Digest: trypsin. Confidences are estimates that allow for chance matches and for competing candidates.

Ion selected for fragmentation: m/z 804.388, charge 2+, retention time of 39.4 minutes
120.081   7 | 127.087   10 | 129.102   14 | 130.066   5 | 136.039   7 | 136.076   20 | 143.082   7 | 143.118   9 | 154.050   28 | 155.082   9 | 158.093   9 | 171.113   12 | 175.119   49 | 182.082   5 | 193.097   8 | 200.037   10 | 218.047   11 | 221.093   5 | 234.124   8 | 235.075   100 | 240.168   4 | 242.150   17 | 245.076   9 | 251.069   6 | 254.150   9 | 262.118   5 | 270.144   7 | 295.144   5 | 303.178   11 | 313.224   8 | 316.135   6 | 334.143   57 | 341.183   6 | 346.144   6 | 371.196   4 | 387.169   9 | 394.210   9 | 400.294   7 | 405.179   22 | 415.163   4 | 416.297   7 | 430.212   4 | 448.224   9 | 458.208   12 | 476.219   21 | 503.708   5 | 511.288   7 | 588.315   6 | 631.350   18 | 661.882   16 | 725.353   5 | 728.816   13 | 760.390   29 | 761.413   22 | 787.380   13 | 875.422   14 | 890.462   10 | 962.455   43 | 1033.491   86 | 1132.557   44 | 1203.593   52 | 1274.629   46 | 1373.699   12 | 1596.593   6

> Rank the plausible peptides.
- SM[Oxidation]VAAVASDESIQQR, probability 99%

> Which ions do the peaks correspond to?
- internal-AA, 143.082
- internal-VA-CO, 143.118
- y1-NH3, 158.093
- internal-VA, 171.113
- y1, 175.119
- b2, 235.075
- internal-IQ, 242.150
- internal-DE, 245.076
- b3-CH4SO, 270.144
- y2, 303.178
- b3-H2O, 316.135
- b3, 334.143
- b4-CH4SO, 341.183
- b4-H2O, 387.169
- b4, 405.179
- a5, 448.224
- b5-H2O, 458.208
- b5, 476.219
- b6-CH4SO, 511.288
- y5, 631.350
- y6, 760.390
- y7, 875.422
- y8, 962.455
- y9, 1033.491
- y10, 1132.557
- y11, 1203.593
- y12, 1274.629
- y13, 1373.699

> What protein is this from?
Uncharacterized protein (PTSG_11683, F2TYA5, Salpingoeca rosetta), residues 583 to 597.

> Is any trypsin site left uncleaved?
Missed cleavages: none.

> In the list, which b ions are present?
b2, b3, b4 and b5.